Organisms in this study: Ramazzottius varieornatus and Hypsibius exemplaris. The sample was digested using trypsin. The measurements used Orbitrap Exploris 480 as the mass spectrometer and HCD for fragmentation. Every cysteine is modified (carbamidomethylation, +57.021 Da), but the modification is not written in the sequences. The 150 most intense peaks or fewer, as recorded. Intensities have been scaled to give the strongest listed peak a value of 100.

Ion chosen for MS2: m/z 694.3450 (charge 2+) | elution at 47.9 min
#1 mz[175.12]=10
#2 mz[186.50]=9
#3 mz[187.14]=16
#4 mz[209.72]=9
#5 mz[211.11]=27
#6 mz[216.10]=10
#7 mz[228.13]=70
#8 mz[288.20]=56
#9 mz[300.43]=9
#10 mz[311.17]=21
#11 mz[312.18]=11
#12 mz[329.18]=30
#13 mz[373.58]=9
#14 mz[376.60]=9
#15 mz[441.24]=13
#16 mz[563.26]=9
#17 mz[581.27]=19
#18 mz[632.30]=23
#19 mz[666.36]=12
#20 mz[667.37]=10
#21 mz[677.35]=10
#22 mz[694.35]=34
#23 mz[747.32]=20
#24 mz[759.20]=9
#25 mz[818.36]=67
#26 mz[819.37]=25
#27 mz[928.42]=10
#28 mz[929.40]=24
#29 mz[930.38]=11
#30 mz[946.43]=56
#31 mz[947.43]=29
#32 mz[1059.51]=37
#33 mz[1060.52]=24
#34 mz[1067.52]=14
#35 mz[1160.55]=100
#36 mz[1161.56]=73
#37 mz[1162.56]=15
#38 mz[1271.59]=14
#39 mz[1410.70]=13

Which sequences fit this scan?
VQTLQADNDDLR
Confidence in the match: 99%

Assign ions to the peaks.
1160.55 y10, 1161.56 y10 M+1, 228.13 b2, 818.36 y7, 288.20 y2, 946.43 y8, 1059.51 y9, 329.18 b3, 947.43 y8 M+1, 211.11 b2-NH3, 819.37 y7 M+1, 1060.52 y9 M+1, 929.40 y8-NH3, 632.30 y5, 311.17 b3-H2O, 747.32 y6, 1162.56 y10 M+2, 1271.59 y11-NH3, 928.42 y8-H2O, 175.12 y1

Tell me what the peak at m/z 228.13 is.
The peak at m/z 228.13 belongs to b2, i.e. the first 2 residues (VQ), charge 1+.